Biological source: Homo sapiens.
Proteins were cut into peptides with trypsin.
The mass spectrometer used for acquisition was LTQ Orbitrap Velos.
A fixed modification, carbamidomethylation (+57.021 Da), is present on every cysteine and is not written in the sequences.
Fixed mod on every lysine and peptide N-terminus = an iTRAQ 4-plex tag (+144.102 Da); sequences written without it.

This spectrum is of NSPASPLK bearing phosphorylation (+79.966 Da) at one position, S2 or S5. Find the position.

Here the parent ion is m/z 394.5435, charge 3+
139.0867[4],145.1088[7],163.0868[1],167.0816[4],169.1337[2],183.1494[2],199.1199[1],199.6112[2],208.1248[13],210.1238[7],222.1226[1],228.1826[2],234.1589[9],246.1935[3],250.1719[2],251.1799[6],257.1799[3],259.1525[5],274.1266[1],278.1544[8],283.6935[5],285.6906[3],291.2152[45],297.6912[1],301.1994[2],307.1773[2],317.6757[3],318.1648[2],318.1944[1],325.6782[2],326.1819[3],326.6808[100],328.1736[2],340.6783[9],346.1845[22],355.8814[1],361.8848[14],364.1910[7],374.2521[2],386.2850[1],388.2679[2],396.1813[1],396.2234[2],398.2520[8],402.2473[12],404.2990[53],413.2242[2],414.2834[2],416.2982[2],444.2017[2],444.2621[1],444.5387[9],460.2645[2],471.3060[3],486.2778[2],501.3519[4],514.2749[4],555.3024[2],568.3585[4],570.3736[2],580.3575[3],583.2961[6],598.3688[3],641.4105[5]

The answer is S5, corresponding to NSPAS[+79.9663]PLK. S5, not S2, is consistent with b2 at 346.1845 and b4 at 514.2749.

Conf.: high
Peak assignments: [(145.1088, "tag ion"), (251.1799, "y3²⁺"), (259.1525, "b1"), (285.6906, "y4-H3PO4²⁺"), (291.2152, "y1"), (328.1736, "b2-H2O"), (346.1845, "b2"), (361.8848, "parent-H3PO4³⁺"), (404.2990, "y2"), (486.2778, "a4"), (501.3519, "y3"), (514.2749, "b4"), (570.3736, "y4-H3PO4"), (583.2961, "b5-H3PO4"), (641.4105, "y5-H3PO4")]